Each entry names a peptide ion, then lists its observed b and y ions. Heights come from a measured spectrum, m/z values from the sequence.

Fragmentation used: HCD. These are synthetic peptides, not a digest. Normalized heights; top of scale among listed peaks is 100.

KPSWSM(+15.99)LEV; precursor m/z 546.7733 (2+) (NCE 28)
```text
1. 118.086 <36> [y1]
2. 226.155 <11> [b2]
3. 247.129 <8> [y2]
4. 360.213 <3> [y3]
5. 367.171 <17> [b6++]
6. 423.713 <12> [b7++]
7. 488.234 <18> [b8++]
8. 499.266 <11> [b4]
9. 586.298 <9> [b5]
10. 733.334 <77> [b6]
11. 846.418 <100> [b7]
12. 975.460 <62> [b8]
```

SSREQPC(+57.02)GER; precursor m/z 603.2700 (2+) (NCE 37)
```text
1. 175.119 <83> [y1]
2. 331.172 <17> [b3]
3. 361.183 <13> [y3]
4. 460.215 <19> [b4]
5. 521.214 <13> [y4]
6. 588.274 <71> [b5]
7. 618.266 <100> [y5]
8. 746.325 <36> [y6]
9. 875.368 <38> [y7]
10. 1031.421 <19> [b9]
```

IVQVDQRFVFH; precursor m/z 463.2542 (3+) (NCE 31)
```text
1. 156.077 <100> [y1]
2. 213.160 <20> [b2]
3. 303.145 <32> [y2]
4. 341.218 <5> [b3]
5. 402.214 <3> [y3]
6. 417.224 <31> [y6++]
7. 474.738 <8> [y7++]
8. 524.272 <21> [y8++]
9. 549.282 <3> [y4]
10. 588.301 <41> [y9++]
11. 637.836 <26> [y10++]
12. 705.383 <2> [y5]
13. 833.442 <9> [y6]
14. 948.469 <14> [y7]
15. 1047.537 <8> [y8]
```

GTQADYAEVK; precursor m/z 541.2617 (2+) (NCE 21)
```text
1. 147.113 <12> [y1]
2. 159.076 <27> [b2]
3. 246.181 <16> [y2]
4. 287.135 <20> [b3]
5. 358.172 <20> [b4]
6. 362.679 <1> [y6++]
7. 375.224 <9> [y3]
8. 446.261 <14> [y4]
9. 462.227 <100> [y8++]
10. 473.199 <7> [b5]
11. 512.751 <10> [y9++]
12. 609.324 <19> [y5]
13. 636.262 <4> [b6]
14. 707.299 <3> [b7]
15. 724.351 <52> [y6]
16. 795.388 <100> [y7]
17. 836.342 <4> [b8]
18. 923.447 <38> [y8]
19. 935.411 <5> [b9]
```

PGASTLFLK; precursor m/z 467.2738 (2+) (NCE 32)
```text
1. 147.113 <32> [y1]
2. 155.081 <30> [b2]
3. 226.119 <17> [b3]
4. 260.197 <23> [y2]
5. 313.151 <6> [b4]
6. 407.265 <22> [y3]
7. 414.198 <4> [b5]
8. 520.349 <6> [y4]
9. 527.282 <14> [b6]
10. 621.397 <7> [y5]
11. 674.351 <10> [b7]
12. 708.429 <18> [y6]
13. 779.466 <25> [y7]
14. 787.435 <2> [b8]
15. 836.488 <100> [y8]
```

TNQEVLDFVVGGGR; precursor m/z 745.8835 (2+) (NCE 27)
```text
1. 175.119 <2> [y1]
2. 216.098 <16> [b2]
3. 232.140 <2> [y2]
4. 289.162 <5> [y3]
5. 344.156 <16> [b3]
6. 346.183 <33> [y4]
7. 445.252 <26> [y5]
8. 473.199 <27> [b4]
9. 544.320 <18> [y6]
10. 572.267 <14> [b5]
11. 638.338 <6> [y12++]
12. 685.352 <4> [b6]
13. 691.389 <32> [y7]
14. 800.378 <3> [b7]
15. 806.416 <56> [y8]
16. 919.500 <100> [y9]
17. 947.447 <3> [b8]
18. 1018.568 <56> [y10]
19. 1046.515 <3> [b9]
20. 1147.611 <39> [y11]
21. 1259.627 <2> [b12]
22. 1275.669 <14> [y12]
```

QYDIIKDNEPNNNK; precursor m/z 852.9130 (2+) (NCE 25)
```text
1. 147.113 <3> [y1]
2. 261.156 <15> [y2]
3. 292.129 <20> [b2]
4. 375.199 <15> [y3]
5. 407.156 <36> [b3]
6. 520.240 <46> [b4]
7. 536.755 <7> [y9++]
8. 586.294 <100> [y5]
9. 593.297 <11> [y10++]
10. 633.324 <18> [b5]
11. 649.839 <5> [y11++]
12. 707.352 <26> [y12++]
13. 715.337 <10> [y6]
14. 779.860 <7> [b13++]
15. 788.884 <14> [y13++]
16. 829.380 <34> [y7]
17. 876.446 <19> [b7]
18. 944.407 <48> [y8]
19. 990.489 <7> [b8]
20. 1072.502 <90> [y9]
21. 1119.532 <36> [b9]
22. 1185.586 <51> [y10]
23. 1298.670 <18> [y11]
24. 1330.627 <6> [b11]
25. 1413.697 <19> [y12]
26. 1444.670 <6> [b12]
```

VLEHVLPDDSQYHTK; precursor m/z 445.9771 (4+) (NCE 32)
```text
1. 147.113 <13> [y1]
2. 213.160 <12> [b2]
3. 248.160 <34> [y2]
4. 289.668 <4> [b5++]
5. 364.165 <28> [y9+++]
6. 382.190 <18> [y6++]
7. 385.219 <32> [y3]
8. 439.704 <4> [y7++]
9. 479.261 <100> [b4]
10. 480.569 <5> [y12+++]
11. 545.744 <49> [y9++]
12. 548.283 <41> [y4]
13. 578.330 <33> [b5]
14. 602.286 <9> [y10++]
15. 676.341 <13> [y5]
16. 691.414 <9> [b6]
17. 763.373 <27> [y6]
18. 878.400 <25> [y7]
19. 993.427 <27> [y8]
20. 1090.480 <12> [y9]
```

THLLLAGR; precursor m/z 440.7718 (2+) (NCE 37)
```text
1. 175.119 <16> [y1]
2. 232.140 <5> [y2]
3. 239.114 <83> [b2]
4. 303.178 <12> [y3]
5. 352.198 <23> [b3]
6. 390.248 <7> [y7++]
7. 416.262 <24> [y4]
8. 529.346 <69> [y5]
9. 642.430 <100> [y6]
```

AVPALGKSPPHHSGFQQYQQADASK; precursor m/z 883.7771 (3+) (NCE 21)
```text
1. 171.113 <33> [b2]
2. 305.182 <33> [y3]
3. 452.287 <50> [b5]
4. 596.833 <33> [b12++]
5. 724.435 <33> [b8]
6. 797.866 <50> [y14++]
7. 963.448 <67> [y17++]
8. 1006.964 <83> [y18++]
9. 1055.600 <17> [b11]
10. 1099.522 <83> [y20++]
11. 1156.064 <33> [y21++]
12. 1240.109 <100> [y23++]
```

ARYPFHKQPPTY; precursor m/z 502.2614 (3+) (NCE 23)
```text
1. 182.081 <100> [y1]
2. 228.146 <3> [b2]
3. 244.634 <2> [b4++]
4. 283.129 <10> [y2]
5. 380.182 <8> [y3]
6. 386.698 <18> [b6++]
7. 391.209 <7> [b3]
8. 435.727 <14> [y7++]
9. 450.746 <23> [b7++]
10. 477.234 <23> [y4]
11. 488.262 <2> [b4]
12. 514.775 <40> [b8++]
13. 563.301 <19> [b9++]
14. 611.828 <7> [b10++]
15. 635.330 <11> [b5]
16. 639.319 <1> [y10++]
17. 662.352 <83> [b11++]
18. 733.388 <9> [y6]
19. 772.389 <5> [b6]
20. 870.447 <4> [y7]
21. 900.484 <1> [b7]
22. 1028.542 <6> [b8]
```

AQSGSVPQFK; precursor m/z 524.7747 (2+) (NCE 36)
```text
1. 147.113 <4> [y1]
2. 200.103 <27> [b2]
3. 287.135 <3> [b3]
4. 294.181 <19> [y2]
5. 422.240 <3> [y3]
6. 519.293 <100> [y4]
7. 618.361 <5> [y5]
8. 705.393 <2> [y6]
9. 762.414 <8> [y7]
10. 849.446 <26> [y8]
```

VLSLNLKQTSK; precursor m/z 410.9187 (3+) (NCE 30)
```text
1. 147.113 <13> [y1]
2. 213.160 <14> [b2]
3. 234.145 <10> [y2]
4. 335.193 <10> [y3]
5. 352.719 <2> [y6++]
6. 409.740 <25> [y7++]
7. 463.251 <18> [y4]
8. 466.282 <25> [y8++]
9. 509.798 <100> [y9++]
10. 566.340 <43> [y10++]
11. 591.346 <37> [y5]
12. 704.430 <25> [y6]
13. 818.473 <53> [y7]
14. 931.557 <9> [y8]
15. 1018.589 <4> [y9]
```